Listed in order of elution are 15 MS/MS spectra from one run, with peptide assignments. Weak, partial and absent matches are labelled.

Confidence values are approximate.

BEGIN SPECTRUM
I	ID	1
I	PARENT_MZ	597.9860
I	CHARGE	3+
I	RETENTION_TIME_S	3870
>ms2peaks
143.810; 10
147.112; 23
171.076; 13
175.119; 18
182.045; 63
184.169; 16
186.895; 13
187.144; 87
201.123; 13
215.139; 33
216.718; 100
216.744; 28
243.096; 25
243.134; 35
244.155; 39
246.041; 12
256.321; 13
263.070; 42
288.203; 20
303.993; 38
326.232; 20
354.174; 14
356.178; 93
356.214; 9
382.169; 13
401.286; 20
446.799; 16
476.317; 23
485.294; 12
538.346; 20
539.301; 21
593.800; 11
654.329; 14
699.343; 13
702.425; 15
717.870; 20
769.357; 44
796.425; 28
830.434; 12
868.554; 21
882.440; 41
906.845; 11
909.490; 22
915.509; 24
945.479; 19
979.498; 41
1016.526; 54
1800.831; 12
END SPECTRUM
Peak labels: 175.12 is y1 +R, 539.30 is y5, 654.33 is y6 +D, 769.36 is y7 +D, 882.44 is y8 +L, 717.87 is y13++, 796.43 is b7, 909.49 is b8 +L, 201.12 is a2
Top hit: DLKPENVLLDDAGHVR at M+1
Estimated probability: 0.90

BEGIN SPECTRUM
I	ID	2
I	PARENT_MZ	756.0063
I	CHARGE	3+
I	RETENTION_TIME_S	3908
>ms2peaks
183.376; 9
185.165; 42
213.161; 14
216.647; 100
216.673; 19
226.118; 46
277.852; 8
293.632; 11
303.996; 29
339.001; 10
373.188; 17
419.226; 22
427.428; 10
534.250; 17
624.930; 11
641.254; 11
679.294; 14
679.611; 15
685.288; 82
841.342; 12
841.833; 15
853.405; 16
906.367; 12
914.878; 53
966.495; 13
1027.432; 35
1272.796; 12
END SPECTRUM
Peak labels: 419.23 is y5, 534.25 is y6 +N(+0.98), 841.34 is y16++, 914.88 is y17++ +F, 1027.43 is y19++ +PQ, 685.29 is y19+++, 213.16 is b2 +VI, 906.37 is y17-NH3++, 185.17 is a2, 373.19 is internal PQF
Top hit: VIPQFMC(+57.02)QGGDFTNHN(+0.98)GTGGK
Estimated probability: 0.85

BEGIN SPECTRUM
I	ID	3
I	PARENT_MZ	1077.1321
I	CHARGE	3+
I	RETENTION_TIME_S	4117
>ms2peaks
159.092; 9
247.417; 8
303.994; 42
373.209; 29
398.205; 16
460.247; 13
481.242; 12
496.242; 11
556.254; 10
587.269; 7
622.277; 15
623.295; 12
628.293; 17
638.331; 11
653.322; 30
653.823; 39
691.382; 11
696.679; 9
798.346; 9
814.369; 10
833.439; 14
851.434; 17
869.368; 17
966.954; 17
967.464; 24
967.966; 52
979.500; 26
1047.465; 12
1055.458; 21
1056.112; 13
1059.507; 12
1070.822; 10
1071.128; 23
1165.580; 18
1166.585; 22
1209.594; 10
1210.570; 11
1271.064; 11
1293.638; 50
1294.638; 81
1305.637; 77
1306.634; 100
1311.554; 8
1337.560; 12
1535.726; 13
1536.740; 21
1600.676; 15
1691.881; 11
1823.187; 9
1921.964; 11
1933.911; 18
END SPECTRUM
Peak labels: 496.24 is y4, 1600.68 is y15, 869.37 is y16++ +H, 1271.06 is y22++, 556.25 is b5, 814.37 is b13++, 159.09 is W immonium
Top hit: M(+15.99)TVAHMWFDNQIHEADTTEDQSGASFDK at M+2
Estimated probability: 0.45
Lower-ranked matches: MTVAHM(+15.99)WFDNQIHEADTTEDQSGASFDK at M+2 (confidence 0.10)
These differ only in where the modification sits.

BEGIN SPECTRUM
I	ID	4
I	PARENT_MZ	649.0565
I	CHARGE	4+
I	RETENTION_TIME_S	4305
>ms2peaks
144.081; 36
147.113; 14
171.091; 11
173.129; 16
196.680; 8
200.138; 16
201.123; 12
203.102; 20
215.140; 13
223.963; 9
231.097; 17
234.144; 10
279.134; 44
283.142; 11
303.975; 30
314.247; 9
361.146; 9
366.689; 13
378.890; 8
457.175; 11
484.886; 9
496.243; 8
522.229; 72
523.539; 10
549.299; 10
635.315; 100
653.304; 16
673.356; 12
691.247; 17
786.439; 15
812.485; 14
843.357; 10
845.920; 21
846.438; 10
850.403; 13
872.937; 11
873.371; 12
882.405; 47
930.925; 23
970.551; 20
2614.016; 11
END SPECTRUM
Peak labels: 147.11 is y1 +K, 234.14 is y2 +S, 930.93 is y16++, 653.30 is y17+++ +P, 522.23 is b4, 635.32 is b5 +I, 366.69 is b6++ +P, 201.12 is y4-NH3++, 873.37 is b15-H2O++, 457.18 is internal PPM(+15.99)D
Top hit: RSYDIPPPPM(+15.99)DPEHDFYTAISK at M+1
Estimated probability: 0.90

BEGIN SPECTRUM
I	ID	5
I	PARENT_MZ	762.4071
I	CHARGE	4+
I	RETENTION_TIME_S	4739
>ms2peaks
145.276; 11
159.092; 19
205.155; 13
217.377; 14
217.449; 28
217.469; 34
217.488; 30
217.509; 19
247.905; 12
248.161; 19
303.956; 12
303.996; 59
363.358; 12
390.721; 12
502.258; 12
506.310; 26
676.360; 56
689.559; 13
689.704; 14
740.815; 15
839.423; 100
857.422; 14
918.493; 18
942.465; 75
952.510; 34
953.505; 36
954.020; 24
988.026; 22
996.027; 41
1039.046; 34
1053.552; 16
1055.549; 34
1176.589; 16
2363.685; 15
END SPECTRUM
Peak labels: 248.16 is y2 +TK, 676.36 is y6, 839.42 is y7 +Y, 952.51 is y8 +L, 1053.55 is y9 +T, 996.03 is y18++, 506.31 is b5, 942.47 is b9, 1055.55 is b10 +I, 953.51 is b18++, 988.03 is b19-H2O++
Top hit: GVIHVGYTDIPSRLPTQASTLYSNNITK at M+1
Estimated probability: 0.90

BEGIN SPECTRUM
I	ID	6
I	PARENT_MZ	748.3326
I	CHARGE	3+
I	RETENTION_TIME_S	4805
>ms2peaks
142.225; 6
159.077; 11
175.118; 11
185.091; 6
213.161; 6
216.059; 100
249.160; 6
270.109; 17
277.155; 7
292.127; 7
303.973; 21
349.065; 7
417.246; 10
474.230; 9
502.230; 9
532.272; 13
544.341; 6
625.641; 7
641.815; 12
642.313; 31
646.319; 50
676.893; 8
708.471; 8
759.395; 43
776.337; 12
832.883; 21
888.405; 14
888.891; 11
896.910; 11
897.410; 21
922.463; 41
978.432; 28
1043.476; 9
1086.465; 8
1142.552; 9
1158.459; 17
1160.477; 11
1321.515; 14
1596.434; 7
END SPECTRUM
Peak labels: 175.12 is y1 +R, 417.25 is y3 +LE, 532.27 is y4 +D, 646.32 is y5 +N, 759.40 is y6 +L, 922.46 is y7 +Y, 1142.55 is y9 +GY, 776.34 is y13++, 832.88 is y14++ +L, 896.91 is y15++ +Q, 978.43 is y16++ +Y, 1086.47 is y18++ +SE, 159.08 is b2 +AS, 1158.46 is b11, 1321.52 is b12 +Y, 641.82 is y11-H2O++, 888.41 is y15-NH3++, 270.11 is b3-H2O, 249.16 is internal YL-CO, 277.16 is internal YL, 292.13 is internal YQ, 897.41 is y15++ isotope
Top hit: ASEYQLNDSAGYYLNDLER + a sodium ion in place of a proton (+21.982 Da) (site open)
Estimated probability: 0.90

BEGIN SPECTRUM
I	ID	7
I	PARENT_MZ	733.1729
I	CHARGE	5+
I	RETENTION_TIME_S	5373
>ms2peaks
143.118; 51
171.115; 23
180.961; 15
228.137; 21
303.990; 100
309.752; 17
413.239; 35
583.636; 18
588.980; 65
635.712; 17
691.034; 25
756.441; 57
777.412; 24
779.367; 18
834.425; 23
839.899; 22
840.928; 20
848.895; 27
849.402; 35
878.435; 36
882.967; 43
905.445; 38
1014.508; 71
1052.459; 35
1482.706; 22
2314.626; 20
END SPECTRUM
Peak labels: 777.41 is y15++, 834.43 is y16++ +N, 882.97 is y17++ +P, 588.98 is y17+++, 848.90 is b15++, 905.45 is b16++ +L, 779.37 is b8-H2O, 839.90 is b15-H2O++, 413.24 is internal GELL, 849.40 is b15++ isotope
Top hit: FNGGGHINHTIFWTNLSPNGGGEPQGELLEAIKR at M+1
Estimated probability: 0.60

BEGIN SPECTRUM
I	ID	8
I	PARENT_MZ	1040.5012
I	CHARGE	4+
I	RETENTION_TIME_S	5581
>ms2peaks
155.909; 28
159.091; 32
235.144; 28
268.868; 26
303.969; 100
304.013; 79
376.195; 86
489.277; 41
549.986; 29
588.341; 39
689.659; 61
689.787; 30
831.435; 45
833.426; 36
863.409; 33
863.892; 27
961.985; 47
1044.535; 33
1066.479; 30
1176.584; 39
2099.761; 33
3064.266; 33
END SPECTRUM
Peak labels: 376.20 is y3 +SNR, 489.28 is y4 +I, 588.34 is y5 +V, 831.44 is y7 +NE, 1044.54 is y9 +NV, 961.99 is b18++, 159.09 is W immonium
Top hit: AADEVESGKLDDHFPLVVWQTGSGTQTNMNVNEVISNR at M+1
Estimated probability: 0.55

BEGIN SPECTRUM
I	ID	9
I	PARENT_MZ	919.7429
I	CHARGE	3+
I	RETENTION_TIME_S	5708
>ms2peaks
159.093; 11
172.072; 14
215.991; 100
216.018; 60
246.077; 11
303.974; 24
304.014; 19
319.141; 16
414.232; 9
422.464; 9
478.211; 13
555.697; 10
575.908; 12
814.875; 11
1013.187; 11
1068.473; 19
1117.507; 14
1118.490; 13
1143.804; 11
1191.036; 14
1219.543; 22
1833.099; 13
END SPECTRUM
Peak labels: 814.88 is y14++, 1117.51 is y19++, 1191.04 is y20++ +F, 1219.54 is y21++ +G, 172.07 is b2 +NG, 319.14 is b3 +F, 414.23 is y4-NH3
Top hit: NGFGFVEFDDYRDADDAVYELNGK at M+1
Estimated probability: 0.60

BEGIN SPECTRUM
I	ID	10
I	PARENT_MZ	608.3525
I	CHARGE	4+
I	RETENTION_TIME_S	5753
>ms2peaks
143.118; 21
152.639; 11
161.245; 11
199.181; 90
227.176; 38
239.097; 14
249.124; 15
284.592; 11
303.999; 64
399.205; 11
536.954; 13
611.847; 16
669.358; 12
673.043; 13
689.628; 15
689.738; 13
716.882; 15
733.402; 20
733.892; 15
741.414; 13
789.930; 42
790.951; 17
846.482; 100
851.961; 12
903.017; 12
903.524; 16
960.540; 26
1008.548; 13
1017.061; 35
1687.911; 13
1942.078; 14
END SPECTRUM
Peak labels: 611.85 is y11++, 669.36 is y12++ +D, 733.40 is y13++ +Q, 789.93 is y14++ +L, 846.48 is y15++ +I, 903.02 is y16++ +I, 1017.06 is y18++ +NN, 227.18 is b2 +LL, 1008.55 is y18-NH3++, 199.18 is a2, 903.52 is y16++ isotope
Top hit: LLAVNNIILQDVRHEEAVAALK at M+1
Estimated probability: 0.90

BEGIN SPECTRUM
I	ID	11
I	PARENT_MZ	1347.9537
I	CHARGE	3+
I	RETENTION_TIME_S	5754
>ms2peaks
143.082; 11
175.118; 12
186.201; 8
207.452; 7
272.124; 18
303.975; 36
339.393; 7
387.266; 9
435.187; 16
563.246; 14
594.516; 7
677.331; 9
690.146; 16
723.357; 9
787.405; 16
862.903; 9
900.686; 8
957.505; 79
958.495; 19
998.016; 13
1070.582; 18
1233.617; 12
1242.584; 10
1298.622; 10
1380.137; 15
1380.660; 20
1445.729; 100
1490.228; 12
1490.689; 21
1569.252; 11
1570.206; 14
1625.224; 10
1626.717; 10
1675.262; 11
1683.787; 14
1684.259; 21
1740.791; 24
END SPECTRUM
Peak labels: 175.12 is y1 +R, 387.27 is y3 +VL, 957.51 is y8, 1070.58 is y9 +L, 1445.73 is y12 +PDY, 723.36 is y12++, 787.41 is y13++ +K, 862.90 is y14++ +C(+47.98), 1298.62 is y21++, 1380.14 is y22++ +Y, 1569.25 is y26++, 1626.72 is y27++ +D, 1683.79 is y28++ +N, 143.08 is b2 +AA, 272.12 is b3 +E, 435.19 is b4 +Y, 563.25 is b5 +Q, 1675.26 is y28-NH3++
Top hit: AAEYQLNDSAGYYLNEMDRIC(+47.98)KPDYLPTEQDVLR
Estimated probability: 0.35

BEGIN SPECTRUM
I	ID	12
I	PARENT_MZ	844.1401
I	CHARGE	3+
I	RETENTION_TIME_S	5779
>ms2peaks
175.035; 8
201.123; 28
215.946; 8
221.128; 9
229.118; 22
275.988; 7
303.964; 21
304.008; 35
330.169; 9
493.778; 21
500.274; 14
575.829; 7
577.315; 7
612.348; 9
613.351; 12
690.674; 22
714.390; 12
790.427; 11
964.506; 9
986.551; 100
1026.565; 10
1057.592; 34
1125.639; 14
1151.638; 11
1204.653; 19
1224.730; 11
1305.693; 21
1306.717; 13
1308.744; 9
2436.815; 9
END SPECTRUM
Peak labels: 577.32 is y5, 790.43 is y7 +NV, 986.55 is y9 +PV, 493.78 is y9++, 1057.59 is y10 +A, 1204.65 is y11 +F, 1305.69 is y12 +T, 229.12 is b2 +VE, 330.17 is b3 +T, 500.27 is b5 +GL, 613.35 is b6 +L, 1026.57 is b10, 1125.64 is b11 +V, 1308.74 is b13-NH3, 201.12 is a2
Top hit: VETGLLKPGMVVTFAPVNVTTEVK at M+1
Estimated probability: 0.99

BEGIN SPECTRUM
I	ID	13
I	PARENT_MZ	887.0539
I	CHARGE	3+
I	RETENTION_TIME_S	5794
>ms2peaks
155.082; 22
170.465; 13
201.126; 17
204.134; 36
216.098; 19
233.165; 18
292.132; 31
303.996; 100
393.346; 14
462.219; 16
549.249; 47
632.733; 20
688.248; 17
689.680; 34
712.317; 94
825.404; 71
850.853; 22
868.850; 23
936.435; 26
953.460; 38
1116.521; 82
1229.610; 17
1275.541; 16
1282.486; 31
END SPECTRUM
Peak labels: 204.13 is y2 +GK, 462.22 is y4 +EE, 549.25 is y5 +S, 712.32 is y6 +Y, 825.40 is y7 +L, 953.46 is y8 +Q, 1116.52 is y9 +Y, 1229.61 is y10 +I, 688.25 is b6, 1282.49 is b11, 936.44 is y8-NH3, 216.10 is a2, 292.13 is internal YQ
Top hit: NENSNENYTTDFIYQLYSEEGK at M+1
Estimated probability: 0.90

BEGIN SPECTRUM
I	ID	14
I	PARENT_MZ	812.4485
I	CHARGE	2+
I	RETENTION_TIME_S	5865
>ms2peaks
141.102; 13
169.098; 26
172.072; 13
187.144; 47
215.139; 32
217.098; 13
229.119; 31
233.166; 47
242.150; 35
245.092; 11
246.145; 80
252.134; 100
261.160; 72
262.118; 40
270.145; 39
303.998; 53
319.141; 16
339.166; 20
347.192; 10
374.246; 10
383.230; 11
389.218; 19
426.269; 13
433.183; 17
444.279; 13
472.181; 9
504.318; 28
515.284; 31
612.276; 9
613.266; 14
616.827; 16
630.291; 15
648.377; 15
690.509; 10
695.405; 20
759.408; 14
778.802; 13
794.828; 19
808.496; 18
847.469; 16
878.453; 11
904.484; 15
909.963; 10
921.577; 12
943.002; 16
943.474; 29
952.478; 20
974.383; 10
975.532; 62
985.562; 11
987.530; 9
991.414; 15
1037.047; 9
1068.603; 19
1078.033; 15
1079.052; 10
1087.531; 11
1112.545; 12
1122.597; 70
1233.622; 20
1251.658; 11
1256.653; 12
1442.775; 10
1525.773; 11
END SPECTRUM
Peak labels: none
Top hit: unknown

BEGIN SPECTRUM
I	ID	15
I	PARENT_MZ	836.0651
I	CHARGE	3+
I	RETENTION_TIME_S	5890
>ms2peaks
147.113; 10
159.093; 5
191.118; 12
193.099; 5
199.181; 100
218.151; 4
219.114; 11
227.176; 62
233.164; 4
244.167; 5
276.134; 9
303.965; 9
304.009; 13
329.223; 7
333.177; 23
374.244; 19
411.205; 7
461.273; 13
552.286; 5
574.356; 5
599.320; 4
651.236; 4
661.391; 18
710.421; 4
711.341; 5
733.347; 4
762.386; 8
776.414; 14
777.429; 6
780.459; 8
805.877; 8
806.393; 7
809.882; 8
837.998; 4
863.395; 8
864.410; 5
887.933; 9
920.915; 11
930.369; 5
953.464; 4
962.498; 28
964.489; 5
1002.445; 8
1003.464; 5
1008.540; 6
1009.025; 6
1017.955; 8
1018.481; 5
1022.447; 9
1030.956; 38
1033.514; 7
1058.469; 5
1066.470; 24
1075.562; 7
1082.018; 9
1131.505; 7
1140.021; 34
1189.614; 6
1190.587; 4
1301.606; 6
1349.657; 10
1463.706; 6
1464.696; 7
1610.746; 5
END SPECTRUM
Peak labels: 147.11 is y1 +K, 333.18 is y3 +GE, 461.27 is y4 +K, 574.36 is y5 +L, 661.39 is y6 +S, 776.41 is y7 +D, 962.50 is y8 +W, 1075.56 is y9 +I, 1189.61 is y10 +N, 1349.66 is y11 +C(+57.02), 1463.71 is y12 +N, 1610.75 is y13 +F, 805.88 is y13++, 863.40 is y14++ +D, 920.92 is y15++ +D, 1002.45 is y16++ +Y, 1030.96 is y17++ +G, 1066.47 is y18++ +A, 1140.02 is y19++ +F, 227.18 is b2 +LI, 374.24 is b3 +F, 1022.45 is y17-NH3++, 1131.51 is y19-NH3++, 762.39 is b7-H2O, 199.18 is a2, 191.12 is internal FA-CO, 219.11 is internal FA, 276.13 is internal FAG, 159.09 is W immonium
Top hit: LIFAGYDDFNC(+57.02)NIWDSLKGEK at M+1
Estimated probability: 0.99

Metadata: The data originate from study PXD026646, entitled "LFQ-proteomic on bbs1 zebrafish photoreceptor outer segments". Material from Danio rerio was analysed. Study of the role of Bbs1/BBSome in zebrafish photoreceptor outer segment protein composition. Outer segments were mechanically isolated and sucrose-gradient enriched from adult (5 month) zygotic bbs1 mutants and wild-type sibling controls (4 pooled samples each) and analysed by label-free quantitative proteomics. Recorded for this sample: material: photoreceptor outer segments (retina); genotype: wild type sibling; time: adult, 5 months; extract: sucrose gradient enriched outer segments. Digested with trypsin. Acquisition: HCD on Q Exactive HF.